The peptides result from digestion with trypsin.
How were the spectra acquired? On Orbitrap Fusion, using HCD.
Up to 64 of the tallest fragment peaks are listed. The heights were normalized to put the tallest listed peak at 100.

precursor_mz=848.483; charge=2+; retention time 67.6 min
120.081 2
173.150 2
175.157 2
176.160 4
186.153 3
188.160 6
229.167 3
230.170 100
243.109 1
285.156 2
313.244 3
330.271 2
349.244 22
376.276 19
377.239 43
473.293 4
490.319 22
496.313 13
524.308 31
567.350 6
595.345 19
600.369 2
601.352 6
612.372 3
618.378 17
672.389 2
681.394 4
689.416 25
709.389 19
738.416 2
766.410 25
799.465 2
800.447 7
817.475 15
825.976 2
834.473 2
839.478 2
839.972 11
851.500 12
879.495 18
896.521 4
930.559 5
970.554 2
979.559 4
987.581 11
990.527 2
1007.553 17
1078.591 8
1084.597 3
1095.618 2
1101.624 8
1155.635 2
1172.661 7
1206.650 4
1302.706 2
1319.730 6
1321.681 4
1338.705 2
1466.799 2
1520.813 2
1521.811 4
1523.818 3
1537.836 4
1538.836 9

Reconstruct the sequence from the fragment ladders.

The neutral mass is 1694.951 Da for the 2+ precursor at m/z 848.483.

y series, C-terminal residue first, counted from water plus a proton (19.018):
y1 376.276: +357.258 = K(+229.16)
y2 490.319: +114.043 = N
y3 618.378: +128.059 = Q
y4 689.416: +71.038 = A
y5 817.475: +128.059 = Q
y6 930.559: +113.084 = L/I
y7 987.581: +57.022 = G
y8 1101.624: +114.043 = N
y9 1172.661: +71.037 = A
y10 1319.730: +147.069 = F
MH+ - last y ion: 376.23 = F with the terminal +229.16

From the N-terminus, the b series, with one proton (1.007) as its origin:
b1 377.239: +376.232 = F with the terminal +229.16
b2 524.308: +147.069 = F
b3 595.345: +71.037 = A
b4 709.389: +114.044 = N
b5 766.410: +57.021 = G
b6 879.495: +113.085 = L/I
b7 1007.553: +128.058 = Q
b8 1078.591: +71.038 = A
b9 1206.650: +128.059 = Q
End of the b ladder to MH+ - H2O: 471.30 = a gap that could be K(+229.16) + N

Peptide matched to the spectrum: (tmt)-FFANGLQAQNK(tmt), computed mass 1694.951 Da. The ladders do not distinguish L from I.

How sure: confident
Fragment annotation:
immonium F: 120.081
cleaved tag: 230.170
int QN: 243.109
int NGL: 285.156
a1: 349.244
y1: 376.276
b1: 377.239
y2-NH3: 473.293
y2: 490.319
a2: 496.313
b2: 524.308
a3: 567.350
b3: 595.345
y3-H2O: 600.369
y3-NH3: 601.352
y3: 618.378
y4-NH3: 672.389
a4: 681.394
y4: 689.416
b4: 709.389
a5: 738.416
b5: 766.410
y5-NH3: 800.447
y5: 817.475
prec-H2O^2+: 839.478
prec-NH3^2+: 839.972
a6: 851.500
b6: 879.495
y6: 930.559
y7-NH3: 970.554
a7: 979.559
y7: 987.581
b7-NH3: 990.527
b7: 1007.553
b8: 1078.591
y8-NH3: 1084.597
y8: 1101.624
y9-NH3: 1155.635
y9: 1172.661
b9: 1206.650
y10-NH3: 1302.706
y10: 1319.730